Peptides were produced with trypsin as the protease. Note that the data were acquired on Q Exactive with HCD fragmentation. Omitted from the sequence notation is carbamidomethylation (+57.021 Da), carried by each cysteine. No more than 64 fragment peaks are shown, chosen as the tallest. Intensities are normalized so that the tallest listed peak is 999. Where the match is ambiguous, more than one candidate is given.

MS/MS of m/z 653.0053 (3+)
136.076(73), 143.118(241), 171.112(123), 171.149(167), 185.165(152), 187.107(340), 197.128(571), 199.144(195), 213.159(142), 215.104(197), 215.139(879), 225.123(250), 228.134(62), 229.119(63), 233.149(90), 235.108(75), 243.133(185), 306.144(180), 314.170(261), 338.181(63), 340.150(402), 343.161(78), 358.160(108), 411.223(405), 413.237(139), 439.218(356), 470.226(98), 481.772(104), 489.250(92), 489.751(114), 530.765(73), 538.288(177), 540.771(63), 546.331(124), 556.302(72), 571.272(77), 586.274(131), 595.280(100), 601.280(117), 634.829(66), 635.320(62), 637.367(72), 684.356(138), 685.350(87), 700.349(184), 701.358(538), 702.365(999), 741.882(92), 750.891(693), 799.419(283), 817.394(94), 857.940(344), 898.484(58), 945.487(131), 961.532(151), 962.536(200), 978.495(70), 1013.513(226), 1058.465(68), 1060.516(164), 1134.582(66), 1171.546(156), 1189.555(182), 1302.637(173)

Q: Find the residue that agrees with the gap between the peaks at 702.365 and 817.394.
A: Gap of 115.029 observed, consistent with residue mass 115.027 for aspartate (D).

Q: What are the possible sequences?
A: EIDVVVLEDKDPKEDTL - firm

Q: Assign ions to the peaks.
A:
  233.149 y2
  702.365 y6
  817.394 y7
  945.487 y8
  1060.516 y9
  530.765 y9(2+)
  1189.555 y10
  595.280 y10(2+)
  1302.637 y11
  701.358 y12(2+)
  750.891 y13(2+)
  857.940 y15(2+)
  243.133 b2
  358.160 b3
  556.302 b5
  684.356 y6-18
  1171.546 y10-18
  586.274 y10-18(2+)
  741.882 y13-18(2+)
  225.123 b2-18
  340.150 b3-18
  439.218 b4-18
  538.288 b5-18
  215.139 a2
  171.149 internal VV-28
  185.165 internal VL-28
  187.107 internal DV-28
  199.144 internal VV
  213.159 internal VL
  215.104 internal DV
  229.119 internal ID
  314.170 internal DVV
  413.237 internal DVVV
  470.226 internal DPKE
  571.272 internal PKEDT

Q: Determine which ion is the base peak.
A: The peak at m/z 702.365 is assigned to y6, which represents the last 6 residues (PKEDTL), charge 1+.